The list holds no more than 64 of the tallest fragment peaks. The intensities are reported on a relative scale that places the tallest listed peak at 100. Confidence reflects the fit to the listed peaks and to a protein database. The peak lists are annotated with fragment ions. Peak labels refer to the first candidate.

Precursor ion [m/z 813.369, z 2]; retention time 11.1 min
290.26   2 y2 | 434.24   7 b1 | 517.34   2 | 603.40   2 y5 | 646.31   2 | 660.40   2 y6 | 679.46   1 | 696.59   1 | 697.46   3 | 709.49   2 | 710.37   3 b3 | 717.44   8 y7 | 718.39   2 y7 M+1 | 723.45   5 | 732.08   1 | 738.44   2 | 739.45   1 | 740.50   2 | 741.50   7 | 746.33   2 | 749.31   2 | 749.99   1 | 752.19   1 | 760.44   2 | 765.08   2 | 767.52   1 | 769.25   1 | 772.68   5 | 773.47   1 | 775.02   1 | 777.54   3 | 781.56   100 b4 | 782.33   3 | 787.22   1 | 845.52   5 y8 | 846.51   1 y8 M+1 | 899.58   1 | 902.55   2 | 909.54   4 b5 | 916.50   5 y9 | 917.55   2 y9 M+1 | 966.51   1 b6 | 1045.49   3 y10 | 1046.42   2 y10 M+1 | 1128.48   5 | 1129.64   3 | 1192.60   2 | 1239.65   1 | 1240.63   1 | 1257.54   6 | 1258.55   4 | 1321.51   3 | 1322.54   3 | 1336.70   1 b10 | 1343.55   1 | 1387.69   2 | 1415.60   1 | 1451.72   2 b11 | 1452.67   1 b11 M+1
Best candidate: [iTRAQ8plex]-EM[Oxidation]EAQGGPSEDR
Match probability: 0.99
Close rivals: -
Molecular formula: C57[13C]7H104N19[15N]O27S
Calculated monoisotopic mass: 1624.7306 Da
Intensity explained: 63%
Residues the ladder does not order: P8-E10

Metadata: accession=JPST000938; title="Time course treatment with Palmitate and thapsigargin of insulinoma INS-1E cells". The sample analysed here came from Rattus rattus. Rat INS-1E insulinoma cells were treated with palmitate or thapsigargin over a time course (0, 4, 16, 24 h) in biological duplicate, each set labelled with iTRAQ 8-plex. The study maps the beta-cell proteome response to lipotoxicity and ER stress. Sample details: material: INS-1E insulinoma cells; strain: INS-1E. Protein digestion was performed with trypsin. Instrument: LTQ Orbitrap Velos; fragmentation: CID. Fragment masses are of low resolution, good to about 0.5 m/z.